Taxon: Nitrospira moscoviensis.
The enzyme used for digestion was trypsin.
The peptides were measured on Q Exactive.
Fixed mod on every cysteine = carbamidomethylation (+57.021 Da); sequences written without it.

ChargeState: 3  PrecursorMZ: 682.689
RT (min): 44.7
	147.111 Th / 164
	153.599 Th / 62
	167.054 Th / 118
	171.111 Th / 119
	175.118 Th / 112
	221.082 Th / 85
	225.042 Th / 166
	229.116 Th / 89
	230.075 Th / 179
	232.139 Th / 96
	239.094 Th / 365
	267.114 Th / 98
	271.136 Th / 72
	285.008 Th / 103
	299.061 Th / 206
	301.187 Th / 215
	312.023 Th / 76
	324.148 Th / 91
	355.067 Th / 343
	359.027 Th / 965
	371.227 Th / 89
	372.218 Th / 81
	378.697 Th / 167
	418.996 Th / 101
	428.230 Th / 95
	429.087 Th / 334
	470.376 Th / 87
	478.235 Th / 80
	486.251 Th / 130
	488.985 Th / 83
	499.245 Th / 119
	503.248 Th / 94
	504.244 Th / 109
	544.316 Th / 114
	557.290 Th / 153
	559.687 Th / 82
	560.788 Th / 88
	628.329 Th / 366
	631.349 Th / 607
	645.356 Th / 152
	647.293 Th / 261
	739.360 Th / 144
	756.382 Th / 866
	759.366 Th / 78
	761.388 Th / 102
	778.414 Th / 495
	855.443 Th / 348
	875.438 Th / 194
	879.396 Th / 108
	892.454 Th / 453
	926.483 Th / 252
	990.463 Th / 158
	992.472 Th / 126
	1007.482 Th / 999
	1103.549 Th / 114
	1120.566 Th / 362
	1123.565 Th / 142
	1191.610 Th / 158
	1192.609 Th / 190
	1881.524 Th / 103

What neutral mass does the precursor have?
2045.045 Da [(m/z − 1.00728) × 3].

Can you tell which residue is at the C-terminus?
K (lysine).

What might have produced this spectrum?
KELDAAQVALN[Deamidated]NFSSRPGK
Assignment confidence: 0.95

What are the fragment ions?
147.111 y1 | 301.187 y3 | 544.316 y5 | 631.349 y6 | 778.414 y7 | 892.454 y8 | 1007.482 y9 | 504.244 y9^2 | 1120.566 y10 | 560.788 y10^2 | 1191.610 y11 | 371.227 b3 | 486.251 b4 | 557.290 b5 | 628.329 b6 | 756.382 b7 | 378.697 b7^2 | 855.443 b8 | 428.230 b8^2 | 926.483 b9 | 761.388 y7-NH3 | 875.438 y8-NH3 | 990.463 y9-NH3 | 1103.549 y10-NH3 | 739.360 b7-NH3 | 171.111 internal VA | 229.116 internal LD | 230.075 internal N[Deamidated]N | 271.136 internal AAQ | 478.235 internal FSSR | 1192.609 y11 13C

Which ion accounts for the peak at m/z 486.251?
Assignment for m/z 486.251: b4, i.e. the first 4 residues (KELD), charge 1+.